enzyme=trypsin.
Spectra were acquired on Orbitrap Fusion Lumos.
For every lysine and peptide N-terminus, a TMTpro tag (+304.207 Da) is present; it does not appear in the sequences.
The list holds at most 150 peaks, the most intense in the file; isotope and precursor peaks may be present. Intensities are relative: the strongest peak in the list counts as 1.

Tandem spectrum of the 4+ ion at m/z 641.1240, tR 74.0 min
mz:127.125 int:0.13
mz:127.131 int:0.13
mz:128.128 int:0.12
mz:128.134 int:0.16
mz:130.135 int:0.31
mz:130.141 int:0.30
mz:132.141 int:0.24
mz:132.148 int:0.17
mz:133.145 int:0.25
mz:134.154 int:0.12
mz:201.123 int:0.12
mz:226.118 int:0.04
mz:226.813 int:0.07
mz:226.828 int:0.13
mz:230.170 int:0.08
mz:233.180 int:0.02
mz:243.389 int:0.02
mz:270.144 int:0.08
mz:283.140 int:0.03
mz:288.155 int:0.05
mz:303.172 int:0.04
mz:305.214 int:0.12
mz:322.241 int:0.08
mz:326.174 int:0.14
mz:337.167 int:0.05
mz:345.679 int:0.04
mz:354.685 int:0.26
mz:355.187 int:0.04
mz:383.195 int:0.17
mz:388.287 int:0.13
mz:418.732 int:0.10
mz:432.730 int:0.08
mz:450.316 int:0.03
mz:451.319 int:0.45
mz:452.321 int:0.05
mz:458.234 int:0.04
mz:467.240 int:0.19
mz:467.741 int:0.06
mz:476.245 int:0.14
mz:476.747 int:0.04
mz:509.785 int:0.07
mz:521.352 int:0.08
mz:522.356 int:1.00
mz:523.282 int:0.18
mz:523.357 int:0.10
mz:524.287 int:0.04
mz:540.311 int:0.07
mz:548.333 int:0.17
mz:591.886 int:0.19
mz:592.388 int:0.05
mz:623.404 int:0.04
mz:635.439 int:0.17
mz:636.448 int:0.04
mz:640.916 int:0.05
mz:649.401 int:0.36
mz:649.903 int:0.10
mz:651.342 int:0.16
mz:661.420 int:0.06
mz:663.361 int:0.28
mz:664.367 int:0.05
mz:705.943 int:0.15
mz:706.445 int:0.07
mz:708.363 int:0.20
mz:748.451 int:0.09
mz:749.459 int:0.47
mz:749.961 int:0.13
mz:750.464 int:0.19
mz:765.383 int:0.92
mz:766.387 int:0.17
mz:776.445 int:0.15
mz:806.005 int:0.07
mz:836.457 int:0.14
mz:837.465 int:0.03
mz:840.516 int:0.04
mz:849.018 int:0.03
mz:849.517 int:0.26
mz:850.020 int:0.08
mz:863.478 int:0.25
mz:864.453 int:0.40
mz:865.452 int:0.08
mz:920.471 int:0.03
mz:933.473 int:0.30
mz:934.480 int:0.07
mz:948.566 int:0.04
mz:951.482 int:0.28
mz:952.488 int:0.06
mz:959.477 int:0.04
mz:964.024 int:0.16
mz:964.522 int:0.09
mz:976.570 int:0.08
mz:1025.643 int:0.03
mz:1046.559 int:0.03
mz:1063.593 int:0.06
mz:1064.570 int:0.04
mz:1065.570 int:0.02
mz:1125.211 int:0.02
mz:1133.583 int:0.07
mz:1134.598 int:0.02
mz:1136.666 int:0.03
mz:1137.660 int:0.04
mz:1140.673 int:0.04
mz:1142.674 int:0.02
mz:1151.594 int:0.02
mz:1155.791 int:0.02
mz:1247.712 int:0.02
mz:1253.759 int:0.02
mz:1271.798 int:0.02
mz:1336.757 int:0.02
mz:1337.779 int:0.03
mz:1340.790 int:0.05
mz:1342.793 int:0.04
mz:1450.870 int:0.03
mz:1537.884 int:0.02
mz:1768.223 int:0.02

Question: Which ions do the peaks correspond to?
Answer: tag reporter = 127.125; tag reporter = 127.131; tag reporter = 128.128; tag reporter = 128.134; tag reporter = 130.135; tag reporter = 130.141; tag reporter = 132.141; tag reporter = 132.148; tag reporter = 133.145; tag reporter = 134.154; int. SL = 201.123; int. SLS-H2O = 270.144; int. SLS = 288.155; intact tag = 305.214; y1 = 451.319; y1 M+1 = 452.321; y2 = 522.356; b1 = 523.282; y2 M+1 = 523.357; b1 M+1 = 524.287; int. DK = 548.333; y5++ = 591.886; y5++ M+1 = 592.388; y3 = 635.439; y3 M+1 = 636.448; y6++ = 649.401; y6++ M+1 = 649.903; b2 = 651.342; int. LDK = 661.420; int. DKD = 663.361; int. DKD M+1 = 664.367; y7++ = 705.943; y7++ M+1 = 706.445; b3 = 708.363; int. SLDK = 748.451; y8++ = 749.459; y8++ M+1 = 749.961; y8++ M+2 = 750.464; b4 = 765.383; b4 M+1 = 766.387; int. LDKD = 776.445; y9++ = 806.005; a5 = 836.457; a5 M+1 = 837.465; y10-H2O++ = 840.516; y10++ = 849.517; y10++ M+1 = 850.020; b5 = 864.453; b5 M+1 = 865.452; b6-H2O = 933.473; b6-H2O M+1 = 934.480; b6 = 951.482; b6 M+1 = 952.488; b12++ = 964.024; b12++ M+1 = 964.522; b7-H2O = 1046.559; b7 = 1064.570; b7 M+1 = 1065.570; b8-H2O = 1133.583; b8 = 1151.594

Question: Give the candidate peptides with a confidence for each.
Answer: W(diox)QGGVSLSLDKDIAK 90%

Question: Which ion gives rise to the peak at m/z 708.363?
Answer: At m/z 708.363: b3, corresponding to the first 3 residues (WQG), charge 1+.